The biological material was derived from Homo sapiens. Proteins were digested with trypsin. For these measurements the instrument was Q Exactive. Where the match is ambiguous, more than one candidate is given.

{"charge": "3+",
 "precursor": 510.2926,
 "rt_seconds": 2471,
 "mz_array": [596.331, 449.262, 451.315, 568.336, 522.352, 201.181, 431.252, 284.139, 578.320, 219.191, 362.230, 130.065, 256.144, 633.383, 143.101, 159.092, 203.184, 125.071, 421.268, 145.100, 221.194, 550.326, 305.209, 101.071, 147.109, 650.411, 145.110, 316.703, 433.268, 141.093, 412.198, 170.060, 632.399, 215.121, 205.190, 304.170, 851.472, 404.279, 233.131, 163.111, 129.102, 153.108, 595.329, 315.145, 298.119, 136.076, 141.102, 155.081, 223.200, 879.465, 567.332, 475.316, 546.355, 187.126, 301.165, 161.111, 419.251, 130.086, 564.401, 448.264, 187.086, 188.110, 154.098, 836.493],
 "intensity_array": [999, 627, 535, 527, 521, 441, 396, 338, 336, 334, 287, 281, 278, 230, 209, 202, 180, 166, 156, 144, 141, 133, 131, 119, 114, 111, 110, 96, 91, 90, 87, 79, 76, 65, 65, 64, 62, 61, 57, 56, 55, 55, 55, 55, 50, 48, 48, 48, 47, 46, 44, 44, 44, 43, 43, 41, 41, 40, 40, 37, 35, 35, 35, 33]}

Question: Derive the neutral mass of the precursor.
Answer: First m/z − 1.00728, then × 3: 1527.856 Da.

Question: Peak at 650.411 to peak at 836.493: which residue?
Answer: Observed difference: 186.082. Matching residue: tryptophan (W). Residue mass: 186.079.

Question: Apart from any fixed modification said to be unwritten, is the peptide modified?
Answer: Yes, the peptide is modified: an iTRAQ 8-plex tag on the N-terminus and an iTRAQ 8-plex tag on K8.

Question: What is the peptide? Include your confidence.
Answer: (itraq8)-GSFPWQAK(itraq8) (0.99)

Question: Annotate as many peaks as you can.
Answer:
| m/z | ion |
|---|---|
| 596.331 | b3+ |
| 449.262 | b2+ |
| 451.315 | y1+ |
| 568.336 | a3+ |
| 522.352 | y2+ |
| 431.252 | b2-H2O+ |
| 284.139 | int. PW |
| 578.320 | b3-H2O+ |
| 362.230 | b1+ |
| 256.144 | int. PW-CO |
| 633.383 | y3-NH3+ |
| 159.092 | imm W |
| 421.268 | a2+ |
| 305.209 | whole tag |
| 101.071 | imm Q |
| 650.411 | y3+ |
| 412.198 | int. PWQ |
| 632.399 | y3-H2O+ |
| 851.472 | a5+ |
| 315.145 | int. WQ |
| 879.465 | b5+ |
| 836.493 | y4+ |

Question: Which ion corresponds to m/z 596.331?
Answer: m/z 596.331 is labelled b3+, which refers to the first 3 residues (GSF), charge 1+.